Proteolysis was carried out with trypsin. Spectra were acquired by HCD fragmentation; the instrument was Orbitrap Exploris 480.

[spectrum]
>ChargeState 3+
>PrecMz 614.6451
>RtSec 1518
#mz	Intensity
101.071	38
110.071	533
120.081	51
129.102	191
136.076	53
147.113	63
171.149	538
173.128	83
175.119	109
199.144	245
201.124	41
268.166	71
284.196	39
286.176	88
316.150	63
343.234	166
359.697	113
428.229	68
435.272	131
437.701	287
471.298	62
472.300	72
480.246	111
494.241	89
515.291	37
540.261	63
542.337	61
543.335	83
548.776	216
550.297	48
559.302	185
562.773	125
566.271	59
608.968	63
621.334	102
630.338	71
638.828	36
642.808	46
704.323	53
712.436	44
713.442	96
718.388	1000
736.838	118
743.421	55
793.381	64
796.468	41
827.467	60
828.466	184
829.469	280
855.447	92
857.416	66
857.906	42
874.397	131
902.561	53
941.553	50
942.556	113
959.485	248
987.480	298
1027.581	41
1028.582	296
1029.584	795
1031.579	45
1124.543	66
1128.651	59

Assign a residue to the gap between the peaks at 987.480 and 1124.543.
A gap of 137.063 fits histidine (H), residue mass 137.059.

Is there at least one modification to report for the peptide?
Negative.

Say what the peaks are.
immonium H = 110.071 | immonium F = 120.081 | y1 = 175.119 | y6++ = 359.697 | y7++ = 428.229 | y3 = 435.272 | b7++ = 437.701 | b8++ = 494.241 | y4 = 550.297 | b9++ = 562.773 | b4 = 566.271 | prec-NH3+++ = 608.968 | y5 = 621.334 | y11++ = 638.828 | y6 = 718.388 | y7 = 855.447 | b7 = 874.397 | a8 = 959.485 | b8 = 987.480 | b9 = 1124.543

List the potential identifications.
FFRDHGNIHPADFLR
Estimated probability: 99%
Other contenders: nothing close

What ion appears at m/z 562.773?
m/z 562.773 is assigned as b9++, that is, the first 9 residues (FFRDHGNIH), charge 2+.